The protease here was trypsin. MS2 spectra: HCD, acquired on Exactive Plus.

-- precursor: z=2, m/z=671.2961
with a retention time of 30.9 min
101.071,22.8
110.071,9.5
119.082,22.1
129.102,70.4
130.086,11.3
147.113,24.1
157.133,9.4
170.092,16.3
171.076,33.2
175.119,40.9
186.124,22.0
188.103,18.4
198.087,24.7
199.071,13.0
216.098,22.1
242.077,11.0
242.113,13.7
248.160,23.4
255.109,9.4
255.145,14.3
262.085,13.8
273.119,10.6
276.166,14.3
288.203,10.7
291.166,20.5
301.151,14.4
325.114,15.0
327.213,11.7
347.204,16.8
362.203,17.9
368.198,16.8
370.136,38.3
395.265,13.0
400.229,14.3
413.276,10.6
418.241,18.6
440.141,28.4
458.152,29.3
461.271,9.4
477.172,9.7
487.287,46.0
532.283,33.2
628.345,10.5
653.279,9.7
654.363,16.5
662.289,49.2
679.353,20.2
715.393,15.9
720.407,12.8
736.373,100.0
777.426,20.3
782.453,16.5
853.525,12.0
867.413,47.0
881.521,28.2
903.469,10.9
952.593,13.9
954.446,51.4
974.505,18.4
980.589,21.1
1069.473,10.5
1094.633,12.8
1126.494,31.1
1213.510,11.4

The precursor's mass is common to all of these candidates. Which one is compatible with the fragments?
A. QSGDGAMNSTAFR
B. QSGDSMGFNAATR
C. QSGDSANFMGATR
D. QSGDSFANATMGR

B, i.e. QSGDSMGFNAATR. Ion types: b and y; matched: 7 for A, 13 for B, 10 for C and 8 for D.

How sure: 0.99
Fragment assignments:
ion	m/z
y1	175.119
y2	276.166
y3	347.204
y4	418.241
y5	532.283
y6	679.353
y7	736.373
y8	867.413
y9	954.446
y10	1069.473
y11	1126.494
b2	216.098
b3	273.119
y4-H2O	400.229
b2-H2O	198.087
b2-NH3	199.071
b3-H2O	255.109
b4-H2O	370.136
b5-NH3	458.152
a1	101.071
a2	188.103
prec-H2O++	662.289
Looks chimeric with: GKDYYEVPVSGK/2 at m/z 671.34, with y1 147.113, b2 186.124, y3 291.166, b3 301.151, y5 487.287, y7 715.393